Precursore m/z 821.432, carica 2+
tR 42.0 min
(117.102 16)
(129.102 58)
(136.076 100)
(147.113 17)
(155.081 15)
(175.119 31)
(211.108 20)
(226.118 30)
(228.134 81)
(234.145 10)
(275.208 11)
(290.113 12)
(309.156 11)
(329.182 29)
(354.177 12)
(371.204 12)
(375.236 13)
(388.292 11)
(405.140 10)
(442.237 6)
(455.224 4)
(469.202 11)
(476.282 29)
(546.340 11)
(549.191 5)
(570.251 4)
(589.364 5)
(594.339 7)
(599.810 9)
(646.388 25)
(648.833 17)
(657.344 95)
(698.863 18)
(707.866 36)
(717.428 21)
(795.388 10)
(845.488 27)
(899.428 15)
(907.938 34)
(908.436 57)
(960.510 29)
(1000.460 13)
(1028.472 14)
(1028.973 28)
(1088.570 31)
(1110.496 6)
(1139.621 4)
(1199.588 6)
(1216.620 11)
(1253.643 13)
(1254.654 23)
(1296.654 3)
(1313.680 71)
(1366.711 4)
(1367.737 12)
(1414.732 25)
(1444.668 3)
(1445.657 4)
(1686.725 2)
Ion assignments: 657.344 y12^2, 228.134 b2, 1313.680 y12, 707.866 y13^2, 1088.570 y10, 175.119 y1, 226.118 int. PQ, 329.182 b3, 960.510 y9, 476.282 y4, 845.488 y8, 646.388 y6, 1414.732 y13, 717.428 y7, 211.108 b2-NH3, 698.863 y13-H2O^2, 648.833 y12-NH3^2, 375.236 y3, 354.177 int. PQQ, 469.202 int. PQQD, 1216.620 y11, 599.810 y11-H2O^2, 589.364 y5, 455.224 int. QTPQ, 1296.654 y12-NH3
Peptide: VQTPQQDQAGITSIR
Confidence: 99%
Not ruled out: none close
Mods: none | Calculated mass: 1640.8482 Da | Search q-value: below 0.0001 | Source protein: Unconventional myosin-XIX (Myo19, Q5SV80) | Protein positions: 903-917 | Organism: Mus musculus | Precursor neutral mass: 1640.849 Da

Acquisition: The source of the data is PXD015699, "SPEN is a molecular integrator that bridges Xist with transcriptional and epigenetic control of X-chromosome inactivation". This sample is of Mus musculus origin. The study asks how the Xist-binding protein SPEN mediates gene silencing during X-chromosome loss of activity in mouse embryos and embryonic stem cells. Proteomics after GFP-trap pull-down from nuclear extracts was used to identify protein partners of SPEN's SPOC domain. The sample: material: nuclear extract; extract: GFP-trap immunoprecipitate. The proteins underwent trypsin digestion. Acquisition details: instrument Q Exactive HF-X, fragmentation HCD.